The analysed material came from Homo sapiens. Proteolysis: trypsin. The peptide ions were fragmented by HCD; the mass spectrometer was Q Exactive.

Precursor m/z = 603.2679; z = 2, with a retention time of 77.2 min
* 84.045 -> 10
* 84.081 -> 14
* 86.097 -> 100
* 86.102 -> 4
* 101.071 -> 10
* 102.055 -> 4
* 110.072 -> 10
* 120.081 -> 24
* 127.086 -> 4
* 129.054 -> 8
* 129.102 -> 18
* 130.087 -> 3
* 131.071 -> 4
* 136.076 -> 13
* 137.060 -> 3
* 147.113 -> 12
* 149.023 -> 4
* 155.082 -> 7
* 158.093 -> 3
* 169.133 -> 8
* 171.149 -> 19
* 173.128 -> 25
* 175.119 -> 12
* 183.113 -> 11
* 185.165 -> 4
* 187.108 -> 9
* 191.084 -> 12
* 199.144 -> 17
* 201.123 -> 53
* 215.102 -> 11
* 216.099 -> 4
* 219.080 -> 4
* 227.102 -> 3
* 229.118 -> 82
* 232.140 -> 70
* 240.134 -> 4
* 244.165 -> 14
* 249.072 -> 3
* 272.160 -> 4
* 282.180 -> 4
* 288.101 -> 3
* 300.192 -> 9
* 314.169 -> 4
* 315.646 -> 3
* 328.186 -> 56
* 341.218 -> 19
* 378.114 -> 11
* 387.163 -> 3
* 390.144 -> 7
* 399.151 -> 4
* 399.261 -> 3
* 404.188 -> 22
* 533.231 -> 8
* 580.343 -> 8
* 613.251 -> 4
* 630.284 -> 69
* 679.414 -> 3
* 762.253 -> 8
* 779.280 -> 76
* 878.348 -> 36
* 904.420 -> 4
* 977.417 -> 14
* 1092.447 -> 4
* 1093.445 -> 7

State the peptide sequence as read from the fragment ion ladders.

Converting the precursor at m/z 603.2679 (2+) to neutral mass gives 1204.521 Da.

Stepping through the y ions from the C-terminus, beginning from water plus a proton (19.018):
y1 175.119: +156.101 = R
y2 232.140: +57.021 = G
y4 404.188: +172.048 = possibly D + G
y5 533.231: +129.043 = E
y6 630.284: +97.053 = P
y7 779.280: +148.996 = C(+45.99)
y8 878.348: +99.068 = V
y9 977.417: +99.069 = V
y10 1092.447: +115.030 = D
The whole peptide (MH+) lies 113.08 above the last y ion, matching L/I

b ladder, read from the N-terminal end, beginning with a proton (1.007):
b2 229.118: +228.111 = possibly D + L/I, or E + V, or M + P
b3 328.186: +99.068 = V

The steps fix LDVVC(+45.99)PE{172.048}GR, where a mass stands for residues that they leave open. Read L as L or I.

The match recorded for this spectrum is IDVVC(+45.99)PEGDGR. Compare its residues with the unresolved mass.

- GD: calculated 172.048, observed 172.048
Its calculated mass is 1204.522 Da, and the precursor gives 1204.521.

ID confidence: 0.99
Peaks accounted for: immonium E-H2O (84.045) | immonium L/I (86.097) | immonium E (102.055) | y1-NH3 (158.093) | int. VV-CO (171.149) | y1 (175.119) | int. DV-CO (187.108) | int. VV (199.144) | a2 (201.123) | int. DV (215.102) | int. PE (227.102) | b2 (229.118) | y2 (232.140) | int. VC(+45.99) (249.072) | a3 (300.192) | int. DVV (314.169) | y6 2+ (315.646) | b3 (328.186) | y4-NH3 (387.163) | y7 2+ (390.144) | int. PEGD (399.151) | y4 (404.188) | y5 (533.231) | y6-NH3 (613.251) | y6 (630.284) | y7-NH3 (762.253) | y7 (779.280) | y8 (878.348) | y9 (977.417) | y10 (1092.447)